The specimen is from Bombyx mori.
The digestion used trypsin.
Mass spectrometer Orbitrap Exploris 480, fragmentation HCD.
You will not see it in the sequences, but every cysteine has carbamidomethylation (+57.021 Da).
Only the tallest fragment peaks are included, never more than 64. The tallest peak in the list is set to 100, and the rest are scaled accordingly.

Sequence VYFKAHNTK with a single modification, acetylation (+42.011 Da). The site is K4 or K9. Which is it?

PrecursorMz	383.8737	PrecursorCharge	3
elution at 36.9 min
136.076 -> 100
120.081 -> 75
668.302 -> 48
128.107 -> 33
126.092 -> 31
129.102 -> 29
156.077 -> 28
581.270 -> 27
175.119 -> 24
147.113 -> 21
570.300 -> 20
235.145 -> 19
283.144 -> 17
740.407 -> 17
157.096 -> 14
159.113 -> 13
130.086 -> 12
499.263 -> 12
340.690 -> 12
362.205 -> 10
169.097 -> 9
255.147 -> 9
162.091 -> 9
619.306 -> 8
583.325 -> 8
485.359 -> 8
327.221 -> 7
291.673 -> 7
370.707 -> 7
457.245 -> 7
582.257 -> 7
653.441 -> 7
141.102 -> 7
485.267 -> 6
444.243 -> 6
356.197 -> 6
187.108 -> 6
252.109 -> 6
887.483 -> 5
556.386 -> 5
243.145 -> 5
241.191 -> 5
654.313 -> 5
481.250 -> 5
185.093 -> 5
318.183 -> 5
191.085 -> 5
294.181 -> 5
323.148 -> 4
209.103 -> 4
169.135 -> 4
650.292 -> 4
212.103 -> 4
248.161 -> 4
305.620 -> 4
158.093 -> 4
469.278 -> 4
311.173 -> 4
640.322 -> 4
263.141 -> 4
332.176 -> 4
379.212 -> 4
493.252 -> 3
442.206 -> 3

K4 is the site: VYFK(ac)AHNTK. Compatible with y1 at 147.113, y4 at 499.263 and y5 at 570.300: K4. Not compatible: K9.

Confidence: 90%
Peak identities: 147.113 -> y1; 248.161 -> y2; 362.205 -> y3; 499.263 -> y4; 570.300 -> y5; 740.407 -> y6; 370.707 -> y6^2+; 887.483 -> y7; 444.243 -> y7^2+; 263.141 -> b2; 129.102 -> y1-18; 130.086 -> y1-17; 481.250 -> y4-18; 493.252 -> b8-18^2+; 235.145 -> a2; 323.148 -> int. AHN; 379.212 -> int. K(ac)AH; 120.081 -> immonium F; 126.092 -> immonium K(ac)-17; 136.076 -> immonium Y